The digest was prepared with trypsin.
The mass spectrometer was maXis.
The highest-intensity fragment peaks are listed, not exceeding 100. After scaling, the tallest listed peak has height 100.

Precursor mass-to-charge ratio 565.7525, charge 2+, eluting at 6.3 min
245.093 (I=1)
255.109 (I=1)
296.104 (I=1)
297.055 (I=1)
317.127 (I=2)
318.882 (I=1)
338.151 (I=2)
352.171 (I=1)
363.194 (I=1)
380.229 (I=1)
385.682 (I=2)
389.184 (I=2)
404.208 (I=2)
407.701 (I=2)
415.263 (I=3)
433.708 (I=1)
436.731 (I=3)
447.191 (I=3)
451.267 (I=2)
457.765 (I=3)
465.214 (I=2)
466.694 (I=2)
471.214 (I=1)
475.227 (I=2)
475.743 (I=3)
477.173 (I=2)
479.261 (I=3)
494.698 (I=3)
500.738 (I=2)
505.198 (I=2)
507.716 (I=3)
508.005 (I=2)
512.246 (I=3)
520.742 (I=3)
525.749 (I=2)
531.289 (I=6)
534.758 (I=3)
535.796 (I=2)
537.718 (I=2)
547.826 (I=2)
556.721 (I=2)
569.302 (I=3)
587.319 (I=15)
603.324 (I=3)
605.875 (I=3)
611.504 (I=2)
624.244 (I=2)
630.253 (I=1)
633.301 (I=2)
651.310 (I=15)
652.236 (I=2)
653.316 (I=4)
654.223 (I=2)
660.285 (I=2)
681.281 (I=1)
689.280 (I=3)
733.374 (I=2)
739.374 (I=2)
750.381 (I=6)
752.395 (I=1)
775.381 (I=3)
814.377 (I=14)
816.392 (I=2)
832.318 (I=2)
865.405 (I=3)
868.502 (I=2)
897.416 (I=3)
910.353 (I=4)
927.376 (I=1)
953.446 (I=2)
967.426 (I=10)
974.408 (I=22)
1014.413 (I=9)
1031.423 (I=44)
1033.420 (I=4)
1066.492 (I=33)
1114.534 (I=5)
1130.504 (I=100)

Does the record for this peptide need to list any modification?
Yes, the peptide carries carbamidomethylation on C3 and oxidation on M8.

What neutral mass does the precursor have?
Multiplying (m/z − 1.00728) by 2 gives a neutral mass of 1129.490 Da.

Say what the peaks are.
b(3) 317.127 | y(4)-CH4SO 415.263 | y(4) 479.261 | a(6) 624.244 | y(6)-H2O 633.301 | y(6) 651.310 | b(6) 652.236 | y(7) 814.377 | b(8)-NH3 910.353 | b(8) 927.376 | y(9)-CH4SO 967.426 | y(8) 974.408 | y(9)-NH3 1014.413 | y(9) 1031.423

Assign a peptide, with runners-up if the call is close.
1) VGC[Carbamidomethyl]YGDKM[Oxidation]GK (99%)

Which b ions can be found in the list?
b3, b6 and b8.